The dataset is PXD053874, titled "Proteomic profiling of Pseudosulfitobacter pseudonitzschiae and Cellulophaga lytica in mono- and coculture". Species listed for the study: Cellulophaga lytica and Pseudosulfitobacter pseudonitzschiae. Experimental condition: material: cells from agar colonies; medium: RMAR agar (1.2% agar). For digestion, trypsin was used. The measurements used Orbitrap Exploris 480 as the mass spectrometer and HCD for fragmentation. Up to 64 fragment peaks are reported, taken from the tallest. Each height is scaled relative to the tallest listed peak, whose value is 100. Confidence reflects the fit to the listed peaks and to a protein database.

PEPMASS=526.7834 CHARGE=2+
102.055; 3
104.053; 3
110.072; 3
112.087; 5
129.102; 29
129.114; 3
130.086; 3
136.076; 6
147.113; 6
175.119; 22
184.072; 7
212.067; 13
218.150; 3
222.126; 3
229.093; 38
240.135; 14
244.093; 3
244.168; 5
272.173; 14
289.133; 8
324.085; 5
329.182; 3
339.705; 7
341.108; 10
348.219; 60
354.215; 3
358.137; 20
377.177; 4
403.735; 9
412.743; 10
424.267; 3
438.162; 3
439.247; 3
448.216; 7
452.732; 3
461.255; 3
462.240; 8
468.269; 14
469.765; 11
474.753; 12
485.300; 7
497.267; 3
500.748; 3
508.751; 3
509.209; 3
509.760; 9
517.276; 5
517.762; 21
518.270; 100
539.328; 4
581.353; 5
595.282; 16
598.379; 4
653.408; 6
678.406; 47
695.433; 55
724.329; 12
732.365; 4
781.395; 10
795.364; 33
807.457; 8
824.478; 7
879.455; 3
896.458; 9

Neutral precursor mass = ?
1051.552 Da, calculated as (m/z − 1.00728) × 2.

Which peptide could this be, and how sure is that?
1. NNEPIGRPR, confident

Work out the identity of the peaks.
- immonium E, 102.055
- immonium R-NH3, 112.087
- immonium R, 129.114
- y_1, 175.119
- b_2-NH3, 212.067
- b_2, 229.093
- internal-NE, 244.093
- y_2, 272.173
- y_6-NH3(2+), 339.705
- b_3-NH3, 341.108
- y_6(2+), 348.219
- b_3, 358.137
- y_7-H2O(2+), 403.735
- y_7(2+), 412.743
- internal-PIGR, 424.267
- b_4-NH3, 438.162
- y_8-NH3(2+), 461.255
- y_4-NH3, 468.269
- y_8(2+), 469.765
- y_4, 485.300
- parent-NH3(2+), 518.270
- y_5-NH3, 581.353
- y_5, 598.379
- y_6-NH3, 678.406
- y_6, 695.433
- b_7, 781.395
- y_7-NH3, 807.457
- y_7, 824.478

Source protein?
Citrate synthase (Celly_2176, F0RF22, Cellulophaga lytica), residues 402 to 410.

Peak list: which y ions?
y1, y2, y4, y5, y6, y7 and y8.

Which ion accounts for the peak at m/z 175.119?
m/z 175.119 corresponds to y_1, i.e. the last residue (R), charge 1+.